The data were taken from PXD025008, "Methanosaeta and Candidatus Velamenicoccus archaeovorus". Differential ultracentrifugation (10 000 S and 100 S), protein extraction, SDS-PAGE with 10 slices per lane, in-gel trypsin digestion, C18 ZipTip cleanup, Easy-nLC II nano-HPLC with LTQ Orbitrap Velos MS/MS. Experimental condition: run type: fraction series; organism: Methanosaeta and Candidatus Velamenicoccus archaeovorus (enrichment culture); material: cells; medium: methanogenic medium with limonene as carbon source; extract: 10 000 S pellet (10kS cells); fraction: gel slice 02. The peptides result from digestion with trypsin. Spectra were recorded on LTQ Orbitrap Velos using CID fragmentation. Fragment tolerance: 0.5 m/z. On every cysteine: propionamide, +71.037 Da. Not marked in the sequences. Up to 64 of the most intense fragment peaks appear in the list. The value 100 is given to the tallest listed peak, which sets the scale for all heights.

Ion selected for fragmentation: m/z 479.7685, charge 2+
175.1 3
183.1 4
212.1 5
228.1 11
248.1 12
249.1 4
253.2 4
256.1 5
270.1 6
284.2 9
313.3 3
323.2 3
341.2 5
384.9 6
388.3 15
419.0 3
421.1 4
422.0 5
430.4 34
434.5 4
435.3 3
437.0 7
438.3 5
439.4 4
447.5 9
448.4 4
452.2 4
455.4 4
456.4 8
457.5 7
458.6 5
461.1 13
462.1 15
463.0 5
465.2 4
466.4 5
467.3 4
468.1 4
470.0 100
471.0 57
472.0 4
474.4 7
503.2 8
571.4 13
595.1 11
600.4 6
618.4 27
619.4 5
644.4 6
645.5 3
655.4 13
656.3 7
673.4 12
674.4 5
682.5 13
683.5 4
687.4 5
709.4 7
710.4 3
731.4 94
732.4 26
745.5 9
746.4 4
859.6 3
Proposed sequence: VKIDDNVR, firm, 99%
Calculated monoisotopic mass: 957.5243 Da; Backbone bonds with an ion: 6 of 7; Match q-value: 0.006; Order not shown by the fragments: N6-V7
Peaks accounted for:
175.1  y1+
228.1  b2+
313.3  a3+
323.2  b3-H2O+
341.2  b3+
388.3  y3+
430.4  y7++
438.3  b4-H2O+
456.4  b4+
503.2  y4+
571.4  b5+
600.4  y5-H2O+
618.4  y5+
619.4  y5+ 13C
731.4  y6+
732.4  y6+ 13C